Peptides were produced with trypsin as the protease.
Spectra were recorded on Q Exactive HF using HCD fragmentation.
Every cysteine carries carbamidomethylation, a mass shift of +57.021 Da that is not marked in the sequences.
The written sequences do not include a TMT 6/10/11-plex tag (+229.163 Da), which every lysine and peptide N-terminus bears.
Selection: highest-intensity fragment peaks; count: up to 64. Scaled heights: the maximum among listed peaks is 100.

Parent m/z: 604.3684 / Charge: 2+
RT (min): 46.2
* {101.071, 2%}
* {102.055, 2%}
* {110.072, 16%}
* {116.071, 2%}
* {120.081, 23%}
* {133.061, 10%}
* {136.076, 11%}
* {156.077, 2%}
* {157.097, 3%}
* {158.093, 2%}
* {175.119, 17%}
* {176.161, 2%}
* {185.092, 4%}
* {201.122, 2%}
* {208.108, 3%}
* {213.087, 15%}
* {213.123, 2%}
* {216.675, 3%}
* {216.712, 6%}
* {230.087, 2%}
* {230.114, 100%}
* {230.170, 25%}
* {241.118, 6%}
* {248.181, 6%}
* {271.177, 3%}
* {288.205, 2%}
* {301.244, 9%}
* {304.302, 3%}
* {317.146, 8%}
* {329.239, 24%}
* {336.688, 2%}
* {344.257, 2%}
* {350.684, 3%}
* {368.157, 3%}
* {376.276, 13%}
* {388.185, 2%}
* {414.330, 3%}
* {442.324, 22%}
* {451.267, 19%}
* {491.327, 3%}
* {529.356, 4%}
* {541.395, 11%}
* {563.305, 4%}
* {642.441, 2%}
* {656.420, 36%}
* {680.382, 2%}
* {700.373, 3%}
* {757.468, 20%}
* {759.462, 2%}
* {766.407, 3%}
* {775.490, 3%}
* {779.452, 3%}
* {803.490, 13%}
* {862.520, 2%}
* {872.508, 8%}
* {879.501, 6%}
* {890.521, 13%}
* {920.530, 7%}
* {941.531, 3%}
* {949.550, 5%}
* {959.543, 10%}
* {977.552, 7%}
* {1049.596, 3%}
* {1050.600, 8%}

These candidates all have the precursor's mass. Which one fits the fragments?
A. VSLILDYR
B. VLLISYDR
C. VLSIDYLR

C fits best. Matched b and y ions by option: 5 for A, 5 for B and 11 for C.

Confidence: 99%
What each peak is: 230.170 is cleaved tag; 329.239 is b1; 442.324 is b2; 757.468 is b5; 451.267 is y3; 175.119 is y1; 136.076 is immonium Y; 301.244 is a1; 920.530 is b6; 879.501 is y7; 529.356 is b3; 766.407 is y6; 271.177 is y2-NH3; 414.330 is a2; 288.205 is y2; 158.093 is y1-NH3; 642.441 is b4